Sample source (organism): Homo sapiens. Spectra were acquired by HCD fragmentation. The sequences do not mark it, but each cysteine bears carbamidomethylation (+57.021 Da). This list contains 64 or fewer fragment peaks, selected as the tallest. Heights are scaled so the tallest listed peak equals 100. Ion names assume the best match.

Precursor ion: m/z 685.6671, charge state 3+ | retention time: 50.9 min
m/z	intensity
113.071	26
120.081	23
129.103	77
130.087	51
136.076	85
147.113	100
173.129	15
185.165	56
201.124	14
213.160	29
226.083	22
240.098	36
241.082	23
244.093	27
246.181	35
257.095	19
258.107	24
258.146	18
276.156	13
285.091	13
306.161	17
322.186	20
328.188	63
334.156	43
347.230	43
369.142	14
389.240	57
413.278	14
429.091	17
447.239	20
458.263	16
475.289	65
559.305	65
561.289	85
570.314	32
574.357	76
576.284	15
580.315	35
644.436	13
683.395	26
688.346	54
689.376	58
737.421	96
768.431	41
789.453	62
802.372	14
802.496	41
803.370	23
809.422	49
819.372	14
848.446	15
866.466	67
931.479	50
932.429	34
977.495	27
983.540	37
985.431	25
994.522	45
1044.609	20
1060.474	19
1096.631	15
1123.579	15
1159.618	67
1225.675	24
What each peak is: 147.113 is y(1)+, 246.181 is y(2)+, 347.230 is y(3)+, 475.289 is y(4)+, 574.357 is y(5)+, 737.421 is y(6)+, 866.466 is y(7)+, 994.522 is y(8)+, 803.370 is b(6)+, 129.103 is y(1)-H2O+, 130.087 is y(1)-NH3+, 458.263 is y(4)-NH3+, 848.446 is y(7)-H2O+, 977.495 is y(8)-NH3+, 447.239 is int. WFI, 576.284 is int. WFIE, 120.081 is immonium F, 136.076 is immonium Y
Rank 1: [Acetyl]-AWFIENEEQEYVQTVK
P(correct): 90%
Elemental formula: C94H135N21O31
Share of listed intensity explained: 37%
Backbone bonds with an ion: 9 of 15
Protein: Annexin A1 (ANXA1, P04083)
Position in protein: 11-26
Taxon: Homo sapiens
Stretches of unproven order: A1-N6
Likely interfering peptide: VLDLELKGDIEK, 2+, precursor 686.39. Ions: 213.160 is b(2)+, 276.156 is y(2)+, 328.188 is b(3)+, 389.240 is y(3)+, 561.289 is y(5)+, 570.314 is b(5)+, 683.395 is b(6)+, 983.540 is b(9)+, 1096.631 is b(10)+, 1159.618 is y(10)+, 1225.675 is b(11)+